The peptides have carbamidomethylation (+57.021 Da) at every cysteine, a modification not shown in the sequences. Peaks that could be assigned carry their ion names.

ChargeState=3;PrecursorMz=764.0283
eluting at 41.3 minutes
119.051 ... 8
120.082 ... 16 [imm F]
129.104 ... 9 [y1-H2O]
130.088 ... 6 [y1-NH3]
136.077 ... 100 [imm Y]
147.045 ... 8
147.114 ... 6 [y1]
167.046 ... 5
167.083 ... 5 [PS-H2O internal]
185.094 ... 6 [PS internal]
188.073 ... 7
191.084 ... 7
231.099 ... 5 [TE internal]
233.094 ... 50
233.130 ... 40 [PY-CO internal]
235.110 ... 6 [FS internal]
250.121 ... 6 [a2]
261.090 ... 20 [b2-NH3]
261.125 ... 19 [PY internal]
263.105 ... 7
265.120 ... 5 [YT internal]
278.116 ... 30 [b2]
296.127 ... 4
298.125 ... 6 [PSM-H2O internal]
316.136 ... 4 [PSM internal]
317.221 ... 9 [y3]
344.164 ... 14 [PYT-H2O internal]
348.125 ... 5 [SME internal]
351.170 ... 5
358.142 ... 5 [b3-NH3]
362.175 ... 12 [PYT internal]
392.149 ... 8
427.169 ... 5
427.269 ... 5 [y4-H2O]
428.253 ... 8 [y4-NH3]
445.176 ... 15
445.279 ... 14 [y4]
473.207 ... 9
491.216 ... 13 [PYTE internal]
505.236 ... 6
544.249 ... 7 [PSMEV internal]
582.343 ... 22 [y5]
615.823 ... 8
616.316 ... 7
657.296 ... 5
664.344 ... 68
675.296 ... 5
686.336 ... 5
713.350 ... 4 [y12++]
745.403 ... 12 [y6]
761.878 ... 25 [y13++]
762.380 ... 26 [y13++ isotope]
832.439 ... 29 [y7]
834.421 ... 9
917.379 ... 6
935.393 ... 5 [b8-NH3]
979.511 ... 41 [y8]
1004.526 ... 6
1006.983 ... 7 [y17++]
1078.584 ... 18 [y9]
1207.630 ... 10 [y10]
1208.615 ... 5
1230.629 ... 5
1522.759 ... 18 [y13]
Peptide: YNPYTEPSMEVFSYHQGLK, probability 99%
PTMs: none
Error: +9.5 ppm
Matched intensity: 69%
Bond coverage: 12 of 18
From protein: Phenylalanine--tRNA ligase alpha subunit (FARSA, Q9Y285)
Protein positions: 409-427
Neutral mass: 2289.063 Da
Order taken from the database: Y1-N2, P3-E6, S8-M9, G17-L18

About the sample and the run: The sample was taken from Homo sapiens. Fragmented by HCD.